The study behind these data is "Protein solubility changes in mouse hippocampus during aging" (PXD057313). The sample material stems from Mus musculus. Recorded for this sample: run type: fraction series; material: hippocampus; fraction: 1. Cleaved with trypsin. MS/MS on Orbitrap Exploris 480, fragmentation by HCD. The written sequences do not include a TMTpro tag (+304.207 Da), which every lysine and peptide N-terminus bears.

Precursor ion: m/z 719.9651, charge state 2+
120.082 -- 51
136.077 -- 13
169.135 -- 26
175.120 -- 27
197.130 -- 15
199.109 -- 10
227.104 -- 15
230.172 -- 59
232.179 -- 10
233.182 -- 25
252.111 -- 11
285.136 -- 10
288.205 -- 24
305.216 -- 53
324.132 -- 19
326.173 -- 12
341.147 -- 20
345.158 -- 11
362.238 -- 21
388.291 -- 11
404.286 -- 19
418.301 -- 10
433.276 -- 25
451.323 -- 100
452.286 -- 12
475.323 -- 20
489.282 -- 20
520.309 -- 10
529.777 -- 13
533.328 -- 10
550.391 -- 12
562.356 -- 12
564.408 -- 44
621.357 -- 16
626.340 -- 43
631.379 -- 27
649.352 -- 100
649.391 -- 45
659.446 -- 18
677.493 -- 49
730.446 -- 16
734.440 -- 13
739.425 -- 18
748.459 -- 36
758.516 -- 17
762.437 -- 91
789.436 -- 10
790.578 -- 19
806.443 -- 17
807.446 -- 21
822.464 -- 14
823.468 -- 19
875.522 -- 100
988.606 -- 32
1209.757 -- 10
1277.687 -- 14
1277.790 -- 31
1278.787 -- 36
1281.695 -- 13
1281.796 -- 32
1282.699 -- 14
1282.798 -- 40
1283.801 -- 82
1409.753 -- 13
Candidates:
- GASEIILK (0.70)
- GASEILLK (0.30)
Mass alone cannot separate the I and L versions.
Measured neutral mass: 1437.916 Da
Peak identities, taking the likeliest candidate:
tag ion: 305.216
b1: 362.238
b2: 433.276
y1: 451.323
b3: 520.309
y2: 564.408
a4: 621.357
b4: 649.352
y3: 677.493
a5: 734.440
b5: 762.437
y4: 790.578
b6: 875.522
b7: 988.606